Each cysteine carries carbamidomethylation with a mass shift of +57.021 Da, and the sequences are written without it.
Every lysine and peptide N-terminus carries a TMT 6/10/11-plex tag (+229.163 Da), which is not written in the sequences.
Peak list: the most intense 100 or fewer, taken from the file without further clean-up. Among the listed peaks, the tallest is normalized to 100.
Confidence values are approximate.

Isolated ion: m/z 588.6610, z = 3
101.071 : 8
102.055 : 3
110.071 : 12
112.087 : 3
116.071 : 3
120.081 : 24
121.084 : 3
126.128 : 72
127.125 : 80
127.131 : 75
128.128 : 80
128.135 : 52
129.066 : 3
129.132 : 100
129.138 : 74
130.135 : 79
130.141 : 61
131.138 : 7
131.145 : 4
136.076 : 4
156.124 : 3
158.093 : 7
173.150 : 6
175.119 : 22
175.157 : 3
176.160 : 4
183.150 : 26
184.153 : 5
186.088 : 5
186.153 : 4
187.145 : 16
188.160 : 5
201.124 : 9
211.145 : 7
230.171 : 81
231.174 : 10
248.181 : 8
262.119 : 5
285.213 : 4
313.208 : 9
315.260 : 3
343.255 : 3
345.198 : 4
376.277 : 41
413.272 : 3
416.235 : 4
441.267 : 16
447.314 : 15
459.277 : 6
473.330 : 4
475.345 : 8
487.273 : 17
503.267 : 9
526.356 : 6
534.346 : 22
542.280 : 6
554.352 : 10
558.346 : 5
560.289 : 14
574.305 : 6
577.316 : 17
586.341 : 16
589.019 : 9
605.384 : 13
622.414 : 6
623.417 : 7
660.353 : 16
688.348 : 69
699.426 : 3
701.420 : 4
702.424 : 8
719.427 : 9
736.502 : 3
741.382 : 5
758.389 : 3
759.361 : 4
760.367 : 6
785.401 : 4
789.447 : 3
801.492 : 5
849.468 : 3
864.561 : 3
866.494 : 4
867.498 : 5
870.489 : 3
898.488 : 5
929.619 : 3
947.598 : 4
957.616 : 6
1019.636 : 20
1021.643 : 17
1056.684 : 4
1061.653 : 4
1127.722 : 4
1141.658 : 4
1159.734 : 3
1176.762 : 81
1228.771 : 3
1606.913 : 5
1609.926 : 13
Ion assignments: y1 +K (376.277); y2 +A (447.314); y3 +S (534.346); y4 +A (605.384); y5 +N (719.427); y6 +F (866.494); b1 +D (345.198); b2 +A (416.235); b3 +S (503.267); b4 +G (560.289); b5 +Q (688.348); b6 +P (785.401); b7 +I (898.488); y5-H2O (701.420); y6-NH3 (849.468); b4-H2O (542.280); a5 (660.353); a7 (870.489); imm. Q (101.071); imm. F (120.081); cleaved tag (230.171); reporter (126.128); reporter (127.125); reporter (127.131); reporter (128.128); reporter (128.135); reporter (129.132); reporter (129.138); reporter (130.135); reporter (130.141); reporter (131.138); reporter (131.145); imm. F iso1 (121.084); cleaved tag iso1 (231.174)
Rank 1: DASGQPIFNASAK
Probability: 99%
Mods: only the fixed ones; Calculated monoisotopic mass: 1762.9619 Da; Error: -0.4 ppm; Intensity explained: 67%; Cleavages seen: 12 of 12; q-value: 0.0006; Protein: NF-kappa-B-repressing factor (NKRF, O15226); Protein positions: 323-335; Order taken from the database: none

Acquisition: The analysed material came from Homo sapiens. Sample conditions: strain: iPSC line with NKX2-1 GFP and SFTPC tdTomato reporters; material: iPSC-derived alveolar epithelial type 2 cells; genotype: doxycycline-inducible KRAS G12D in AAVS1; extract: whole proteome; tmt mix: doxycycline vs vehicle. Digestion was done with trypsin. Instrument for these spectra: Q Exactive HF-X. Fragments with a clear isotope pattern were recalculated as singly charged ions.